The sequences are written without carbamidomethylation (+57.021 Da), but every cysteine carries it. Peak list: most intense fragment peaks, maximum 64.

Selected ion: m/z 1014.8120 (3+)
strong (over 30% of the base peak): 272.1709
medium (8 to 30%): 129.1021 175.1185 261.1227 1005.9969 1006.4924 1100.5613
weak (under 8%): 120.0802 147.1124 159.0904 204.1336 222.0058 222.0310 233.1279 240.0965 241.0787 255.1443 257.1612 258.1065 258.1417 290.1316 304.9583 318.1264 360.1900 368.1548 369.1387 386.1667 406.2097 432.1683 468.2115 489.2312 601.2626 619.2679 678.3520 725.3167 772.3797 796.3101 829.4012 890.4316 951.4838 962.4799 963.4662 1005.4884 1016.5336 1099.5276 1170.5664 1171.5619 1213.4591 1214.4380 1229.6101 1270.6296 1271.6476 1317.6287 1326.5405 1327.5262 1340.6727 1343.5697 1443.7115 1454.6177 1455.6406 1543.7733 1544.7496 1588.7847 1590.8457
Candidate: WMNVGHEDDELKPYVEPLPDYKDPR (0.99)
Molecular formula: C137H200N34O43S
Error: -2.9 ppm
Matched intensity: 59%
Bonds covered: 12 of 24
Source protein: Serine/threonine-protein kinase MARK2 (Mark2, Q05512)
Organism: Mus musculus
Annotated peaks:
y2 272.1709
y9 1100.5613
y1 175.1185
PY internal 261.1227
immonium W 159.0904
b11 1326.5405
y7 890.4316
PYVE internal 489.2312
PYV internal 360.1900
b3 432.1683
PY-CO internal 233.1279
y13 1588.7847
b2 318.1264
b12 1454.6177
y5 678.3520
PDYKD internal 619.2679
y10 1229.6101
b10 1213.4591
a2 290.1316
y2-NH3 255.1443
b6 725.3167

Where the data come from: In terms of species, the sample is from Mus musculus. The sample: material: male germ cells; fraction: fraction 2. The peptides come from proteins digested with trypsin. Acquired on Q Exactive HF with HCD.